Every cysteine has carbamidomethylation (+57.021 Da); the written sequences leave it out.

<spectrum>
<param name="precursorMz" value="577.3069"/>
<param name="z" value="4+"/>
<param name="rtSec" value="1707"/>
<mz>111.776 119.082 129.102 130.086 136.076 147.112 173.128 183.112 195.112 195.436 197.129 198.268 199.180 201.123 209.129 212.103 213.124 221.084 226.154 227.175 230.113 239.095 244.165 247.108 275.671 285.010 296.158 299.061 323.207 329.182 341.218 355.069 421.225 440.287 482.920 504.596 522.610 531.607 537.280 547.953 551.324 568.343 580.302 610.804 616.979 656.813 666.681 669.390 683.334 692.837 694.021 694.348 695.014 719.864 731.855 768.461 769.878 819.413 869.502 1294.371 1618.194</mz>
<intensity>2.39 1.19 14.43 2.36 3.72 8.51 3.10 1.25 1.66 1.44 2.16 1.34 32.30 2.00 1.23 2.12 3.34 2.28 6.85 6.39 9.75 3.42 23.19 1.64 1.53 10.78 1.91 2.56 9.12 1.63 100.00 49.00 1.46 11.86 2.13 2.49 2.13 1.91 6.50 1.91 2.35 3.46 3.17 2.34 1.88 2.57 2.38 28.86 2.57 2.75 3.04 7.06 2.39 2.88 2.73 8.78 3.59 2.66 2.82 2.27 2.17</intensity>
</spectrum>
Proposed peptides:
- IIKDRM(+15.99)EEKDYTVTQVPPK (99%)
Molecular formula: C101H168N26O33S
Theoretical neutral mass: 2305.1988 Da
Explained intensity: 69%
Cleavages seen: 10 of 18
Source protein: BTB/POZ domain-containing protein KCTD17 (KCTD17, Q8N5Z5)
Measured neutral mass: 2305.198 Da
Marked peaks:
- y1-18, 129.102
- y1-17, 130.086
- immonium Y, 136.076
- y1, 147.112
- TV-28 internal, 173.128
- TV-18 internal, 183.112
- PP internal, 195.112
- VP internal, 197.129
- a2, 199.180
- TV internal, 201.123
- TQ-18 internal, 212.103
- y2-18, 226.154
- b2, 227.175
- TQ internal, 230.113
- y2, 244.165
- y3-18, 323.207
- VTQ internal, 329.182
- y3, 341.218
- y4, 440.287
- y5-17, 551.324
- y5, 568.343
- b9^2, 580.302
- y6, 669.390
- y17^3, 694.021
- y7, 768.461
- b12^2, 769.878
- b13^2, 819.413
- y8, 869.502

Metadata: The biological material was derived from Homo sapiens. Enzyme used for proteolysis: trypsin. Dissociation method: HCD.